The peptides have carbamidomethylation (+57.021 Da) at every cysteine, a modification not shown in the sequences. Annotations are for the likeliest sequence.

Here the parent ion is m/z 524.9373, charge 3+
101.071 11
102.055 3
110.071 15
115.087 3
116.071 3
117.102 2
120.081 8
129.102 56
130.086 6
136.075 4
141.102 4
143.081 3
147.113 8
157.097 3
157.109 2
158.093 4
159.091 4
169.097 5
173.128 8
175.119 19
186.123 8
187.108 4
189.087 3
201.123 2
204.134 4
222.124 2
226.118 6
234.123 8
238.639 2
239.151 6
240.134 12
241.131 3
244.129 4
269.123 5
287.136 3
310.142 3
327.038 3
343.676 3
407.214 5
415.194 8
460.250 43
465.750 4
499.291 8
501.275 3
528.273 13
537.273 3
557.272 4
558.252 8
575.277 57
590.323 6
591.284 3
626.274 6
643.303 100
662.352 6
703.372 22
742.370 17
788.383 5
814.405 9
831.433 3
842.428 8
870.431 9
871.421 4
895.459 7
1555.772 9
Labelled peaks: 101.07 immonium Q, 102.06 immonium E, 129.10 int. GV-CO, 157.10 int. GV, 157.11 y1-H2O, 158.09 y1-NH3, 175.12 y1, 244.13 int. KD, 269.12 b2-NH3, 287.14 y2-NH3, 343.68 y6-NH3(2+), 407.21 y7-H2O(2+), 415.19 b3, 460.25 y4, 465.75 y8(2+), 528.27 b4, 558.25 y5-NH3, 575.28 y5, 626.27 b5-NH3, 643.30 b5, 703.37 y6, 742.37 b6, 814.41 y7-NH3, 831.43 y7, 870.43 b7
ID: REELDVQKDGVER, probability 0.99
Mods: none; Mass error: -0.2 ppm; Backbone bonds with an ion: 8 of 12; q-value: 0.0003; Residues whose order the peaks leave open: R1-E3, G10-E12

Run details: The protease here was trypsin. The mass spectrometer was Q Exactive. Note that fragments of known charge are reported as if singly charged.